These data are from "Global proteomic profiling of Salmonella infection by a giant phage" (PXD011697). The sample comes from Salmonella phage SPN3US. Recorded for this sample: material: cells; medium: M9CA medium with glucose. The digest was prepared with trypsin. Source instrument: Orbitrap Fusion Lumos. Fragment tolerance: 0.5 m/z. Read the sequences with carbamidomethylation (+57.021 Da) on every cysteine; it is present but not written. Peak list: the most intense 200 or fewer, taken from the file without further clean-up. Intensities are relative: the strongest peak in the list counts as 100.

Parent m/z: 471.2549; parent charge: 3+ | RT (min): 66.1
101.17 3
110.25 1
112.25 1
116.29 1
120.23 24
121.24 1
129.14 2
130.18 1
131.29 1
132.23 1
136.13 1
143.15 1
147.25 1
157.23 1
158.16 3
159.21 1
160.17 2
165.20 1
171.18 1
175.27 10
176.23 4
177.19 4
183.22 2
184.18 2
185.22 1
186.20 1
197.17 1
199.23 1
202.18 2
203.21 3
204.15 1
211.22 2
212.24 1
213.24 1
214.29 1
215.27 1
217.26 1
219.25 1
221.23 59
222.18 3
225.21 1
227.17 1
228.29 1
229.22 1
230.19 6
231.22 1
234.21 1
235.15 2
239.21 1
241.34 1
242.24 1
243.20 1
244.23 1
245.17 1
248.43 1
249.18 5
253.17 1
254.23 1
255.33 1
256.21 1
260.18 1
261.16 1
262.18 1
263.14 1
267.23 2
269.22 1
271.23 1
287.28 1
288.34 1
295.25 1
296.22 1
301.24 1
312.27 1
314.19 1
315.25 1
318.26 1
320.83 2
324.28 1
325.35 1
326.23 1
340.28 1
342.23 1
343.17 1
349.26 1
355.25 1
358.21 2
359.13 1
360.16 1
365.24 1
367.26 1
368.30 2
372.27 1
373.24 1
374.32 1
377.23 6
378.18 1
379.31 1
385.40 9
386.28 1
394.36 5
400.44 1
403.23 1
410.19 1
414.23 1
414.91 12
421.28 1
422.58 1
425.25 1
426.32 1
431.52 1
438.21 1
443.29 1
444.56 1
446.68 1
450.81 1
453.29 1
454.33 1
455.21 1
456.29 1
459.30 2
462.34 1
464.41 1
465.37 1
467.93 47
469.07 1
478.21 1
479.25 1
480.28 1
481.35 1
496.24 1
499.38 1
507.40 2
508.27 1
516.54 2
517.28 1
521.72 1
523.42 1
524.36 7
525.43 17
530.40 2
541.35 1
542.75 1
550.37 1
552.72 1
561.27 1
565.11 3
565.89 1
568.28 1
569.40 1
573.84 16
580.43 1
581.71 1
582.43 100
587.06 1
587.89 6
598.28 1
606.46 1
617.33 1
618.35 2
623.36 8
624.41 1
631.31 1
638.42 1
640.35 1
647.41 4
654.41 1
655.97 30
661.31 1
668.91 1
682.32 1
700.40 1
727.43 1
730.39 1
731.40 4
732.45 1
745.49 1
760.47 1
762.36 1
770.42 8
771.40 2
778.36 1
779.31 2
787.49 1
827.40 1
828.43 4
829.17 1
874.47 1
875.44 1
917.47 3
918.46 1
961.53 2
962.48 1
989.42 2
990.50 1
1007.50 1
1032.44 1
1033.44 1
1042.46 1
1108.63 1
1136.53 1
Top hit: TFNDFFVRPLR (99%)
Mods: none
Formula: C67H98N18O16
Monoisotopic mass: 1410.7408 Da
Error: +1.5 ppm
Intensity explained: 59%
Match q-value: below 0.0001
Observed mass: 1410.743 Da
Residues the ladder does not order: V7-R8, P9-L10
Explained peaks: 582.43: y9++, 221.23: a2, 467.93: y7++, 655.97: y10++, 120.23: imm. F, 525.43: y8++, 175.27: y1, 385.40: y3, 623.36: y5-NH3, 524.36: y4-NH3, 394.36: y6++, 249.18: b2, 158.16: y1-NH3, 320.83: y5++, 624.41: y5-NH3 isotope, 386.28: y3 isotope